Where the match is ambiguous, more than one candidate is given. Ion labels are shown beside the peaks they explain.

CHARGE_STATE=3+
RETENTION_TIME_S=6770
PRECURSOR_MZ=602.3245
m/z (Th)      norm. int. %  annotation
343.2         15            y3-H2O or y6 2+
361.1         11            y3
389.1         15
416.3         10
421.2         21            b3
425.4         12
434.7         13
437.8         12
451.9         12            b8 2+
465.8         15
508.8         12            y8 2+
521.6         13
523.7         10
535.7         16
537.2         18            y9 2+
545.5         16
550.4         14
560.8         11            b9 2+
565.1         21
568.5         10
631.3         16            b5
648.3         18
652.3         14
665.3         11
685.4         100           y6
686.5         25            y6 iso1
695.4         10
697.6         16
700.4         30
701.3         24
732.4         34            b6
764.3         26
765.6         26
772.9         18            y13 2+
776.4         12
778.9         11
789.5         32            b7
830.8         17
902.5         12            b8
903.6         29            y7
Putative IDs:
#1 FIC[Carbamidomethyl]PLTGLW[Dioxidation]PINTLK	90%
Mods: carbamidomethylation on C3 and dioxidation on W9
Elemental formula: C85H133N19O22S
Calculated monoisotopic mass: 1803.9593 Da
Mass error: -4.2 ppm
Share of listed intensity explained: 48%
Bonds covered: 8 of 14
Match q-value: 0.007
Measured neutral mass: 1803.952 Da
Stretches of unproven order: F1-I2, P4-L5, P10-N12, T13-K15

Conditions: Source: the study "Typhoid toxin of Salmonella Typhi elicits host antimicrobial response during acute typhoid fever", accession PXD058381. Sample organism: Homo sapiens. Sample conditions: material: blood plasma, immunodepleted of 14 abundant proteins. Digestion was done with trypsin. Acquired on LTQ Orbitrap Elite with CID. Low-resolution MS/MS; allow 0.5 m/z on fragment masses.